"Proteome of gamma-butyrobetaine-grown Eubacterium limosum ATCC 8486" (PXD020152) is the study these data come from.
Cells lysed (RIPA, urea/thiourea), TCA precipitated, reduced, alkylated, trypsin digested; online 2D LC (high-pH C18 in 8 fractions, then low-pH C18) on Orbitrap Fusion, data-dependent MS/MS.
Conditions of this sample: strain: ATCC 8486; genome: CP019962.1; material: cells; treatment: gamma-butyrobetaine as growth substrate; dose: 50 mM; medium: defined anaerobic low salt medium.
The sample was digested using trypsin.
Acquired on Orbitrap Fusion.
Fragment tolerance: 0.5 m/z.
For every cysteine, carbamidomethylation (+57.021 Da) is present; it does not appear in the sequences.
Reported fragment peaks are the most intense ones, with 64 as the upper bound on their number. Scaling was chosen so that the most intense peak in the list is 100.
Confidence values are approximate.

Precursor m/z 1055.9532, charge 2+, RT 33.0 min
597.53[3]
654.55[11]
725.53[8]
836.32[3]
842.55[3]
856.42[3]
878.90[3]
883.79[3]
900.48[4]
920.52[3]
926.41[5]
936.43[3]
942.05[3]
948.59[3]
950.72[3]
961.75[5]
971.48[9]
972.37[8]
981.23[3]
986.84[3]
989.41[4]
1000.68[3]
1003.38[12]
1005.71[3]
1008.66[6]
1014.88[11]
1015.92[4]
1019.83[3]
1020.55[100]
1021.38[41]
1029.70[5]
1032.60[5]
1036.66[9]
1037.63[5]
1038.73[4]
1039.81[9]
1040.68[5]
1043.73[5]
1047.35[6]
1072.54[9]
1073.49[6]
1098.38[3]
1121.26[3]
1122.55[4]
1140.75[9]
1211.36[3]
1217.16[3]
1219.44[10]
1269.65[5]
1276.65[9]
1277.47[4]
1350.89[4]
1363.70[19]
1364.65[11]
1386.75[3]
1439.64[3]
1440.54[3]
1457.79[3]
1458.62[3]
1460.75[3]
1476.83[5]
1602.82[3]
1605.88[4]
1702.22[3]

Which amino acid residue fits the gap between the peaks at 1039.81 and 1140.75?
Observed 100.94, residue mass 101.05, matched to threonine (T).

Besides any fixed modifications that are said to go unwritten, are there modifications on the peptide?
Nope.

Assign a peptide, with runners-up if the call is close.
TSASCQISGFTDMAGGMSFR (confidence 99%)

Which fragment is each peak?
597.53 y5
654.55 y6
725.53 y7
856.42 y8
971.48 y9
1005.71 y19^2+
1039.81 b10
1040.68 b10 13C
1072.54 y10
1073.49 y10 13C
1122.55 b11-H2O
1140.75 b11
1219.44 y11
1276.65 y12
1277.47 y12 13C
1363.70 y13
1364.65 y13 13C
1386.75 b13
1439.64 b14-H2O
1457.79 b14
1458.62 b14 13C
1476.83 y14

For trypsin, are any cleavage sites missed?
No site was missed.

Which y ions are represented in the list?
y5, y6, y7, y8, y9, y10, y11, y12, y13, y14 and y19.